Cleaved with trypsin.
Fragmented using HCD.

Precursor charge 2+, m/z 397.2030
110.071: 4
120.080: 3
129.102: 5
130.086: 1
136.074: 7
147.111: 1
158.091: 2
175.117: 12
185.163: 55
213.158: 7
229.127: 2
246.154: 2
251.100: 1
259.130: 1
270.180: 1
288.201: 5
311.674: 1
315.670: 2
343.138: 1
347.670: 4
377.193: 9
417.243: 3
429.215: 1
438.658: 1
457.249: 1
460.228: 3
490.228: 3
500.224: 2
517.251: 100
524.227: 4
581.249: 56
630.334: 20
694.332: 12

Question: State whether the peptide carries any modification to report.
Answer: The answer is yes: oxidation on M4.

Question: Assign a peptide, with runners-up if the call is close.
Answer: VLGM[Oxidation]MAR
Confidence: 98%
Next best: n/a

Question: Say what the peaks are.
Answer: 158.091 -> y1-NH3+, 175.117 -> y1+, 185.163 -> a2+, 213.158 -> b2+, 229.127 -> y2-NH3+, 246.154 -> y2+, 270.180 -> b3+, 315.670 -> y6-CH4SO++, 347.670 -> y6++, 377.193 -> y3+, 460.228 -> y4-CH4SO+, 517.251 -> y5-CH4SO+, 524.227 -> y4+, 581.249 -> y5+, 630.334 -> y6-CH4SO+, 694.332 -> y6+